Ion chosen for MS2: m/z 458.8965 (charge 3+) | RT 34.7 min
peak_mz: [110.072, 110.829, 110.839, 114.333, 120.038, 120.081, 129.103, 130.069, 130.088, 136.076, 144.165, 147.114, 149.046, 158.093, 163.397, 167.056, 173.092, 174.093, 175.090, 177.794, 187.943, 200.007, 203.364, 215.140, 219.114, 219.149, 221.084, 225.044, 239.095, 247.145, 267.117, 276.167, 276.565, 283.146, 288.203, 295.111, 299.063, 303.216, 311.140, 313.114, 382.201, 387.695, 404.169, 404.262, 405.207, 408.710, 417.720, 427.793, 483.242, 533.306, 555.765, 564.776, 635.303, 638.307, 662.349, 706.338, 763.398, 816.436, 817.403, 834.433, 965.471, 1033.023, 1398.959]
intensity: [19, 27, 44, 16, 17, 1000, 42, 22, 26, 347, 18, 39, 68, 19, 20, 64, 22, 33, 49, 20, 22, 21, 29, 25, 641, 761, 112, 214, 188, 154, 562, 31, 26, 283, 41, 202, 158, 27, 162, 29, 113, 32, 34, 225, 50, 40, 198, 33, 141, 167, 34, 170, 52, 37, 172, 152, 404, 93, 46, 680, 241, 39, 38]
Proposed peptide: VFYMATEETRK (confident)
Mods: none; Formula: C61H95N15O19S; Monoisotopic mass: 1373.6649 Da; Error: +2.0 ppm; Intensity explained: 72%; Source protein: Metastasis-associated protein MTA1 (MTA1, Q13330); Protein positions: 657-667; Protein's organism: Homo sapiens; Neutral mass: 1373.668 Da; Residues the ladder does not order: none
Fragment matches: imm F (120.081) | y1-18 (129.103) | y1-17 (130.088) | imm Y (136.076) | y1 (147.114) | internal-AT (173.092) | a2 (219.149) | b2 (247.145) | internal-YM-28 (267.117) | internal-FY-28 (283.146) | internal-YM (295.111) | y2 (303.216) | internal-FY (311.140) | y6^2+ (382.201) | y3 (404.262) | y7-18^2+ (408.710) | y7^2+ (417.720) | y8^2+ (483.242) | y4 (533.306) | y9-18^2+ (555.765) | y9^2+ (564.776) | y10^2+ (638.307) | y5 (662.349) | y6 (763.398) | y7-17 (817.403) | y7 (834.433) | y8 (965.471)

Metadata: The sample was obtained from Homo sapiens. Peptides were fragmented with HCD.